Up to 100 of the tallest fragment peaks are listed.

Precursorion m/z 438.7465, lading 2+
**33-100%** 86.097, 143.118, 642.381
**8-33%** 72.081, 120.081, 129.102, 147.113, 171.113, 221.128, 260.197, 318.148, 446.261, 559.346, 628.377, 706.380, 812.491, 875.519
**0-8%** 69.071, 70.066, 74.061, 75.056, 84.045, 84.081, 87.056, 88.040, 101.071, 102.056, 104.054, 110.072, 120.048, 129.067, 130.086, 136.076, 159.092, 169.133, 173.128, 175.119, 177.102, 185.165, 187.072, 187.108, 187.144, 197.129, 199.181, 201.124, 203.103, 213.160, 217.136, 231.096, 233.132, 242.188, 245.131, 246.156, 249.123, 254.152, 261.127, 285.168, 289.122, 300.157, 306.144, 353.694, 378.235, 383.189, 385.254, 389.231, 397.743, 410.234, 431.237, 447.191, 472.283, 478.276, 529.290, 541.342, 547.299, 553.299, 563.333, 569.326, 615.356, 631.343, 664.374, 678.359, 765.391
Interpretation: GIM[+15.9949]LGELK
Confidence: near certain
Calculated mass: 875.4786 Da
Precursor error: -0.2 ppm
Intensity explained: 62%
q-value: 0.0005
Observed mass: 875.478 Da
Assignments: 147.113 y1 +K, 260.197 y2 +L, 446.261 y4 +GE, 559.346 y5 +L, 706.380 y6 +M[+15.9949], 353.694 y6²⁺, 410.234 y7²⁺ +I, 171.113 b2 +GI, 318.148 b3 +M[+15.9949], 431.237 b4 +L, 129.102 y1-H2O, 130.086 y1-NH3, 242.188 y2-H2O, 642.381 y6-CH4SO, 378.235 y7-CH4SO²⁺, 254.152 b3-CH4SO, 553.299 b6-CH4SO, 143.118 a2, 187.072 internal GE, 233.132 internal IM[+15.9949]-CO, 261.127 internal IM[+15.9949], 300.157 internal LGE, 447.191 internal M[+15.9949]LGE, 84.045 E-H2O immonium, 84.081 K-NH3 immonium, 86.097 L/I immonium, 102.056 E immonium, 104.054 M immonium

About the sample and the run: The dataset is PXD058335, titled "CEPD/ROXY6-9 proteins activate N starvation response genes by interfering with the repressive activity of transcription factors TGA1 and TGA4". Origin (species): Arabidopsis thaliana. The sample: strain: Col-0; material: root; treatment: biotin 150 µM, 1 h; extract: streptavidin pull-down of biotinylated proteins. The sample was digested using trypsin. Recorded on Q Exactive HF. Peaks come from MaxQuant's processed lists, in which most multiply charged fragments are given as 1+.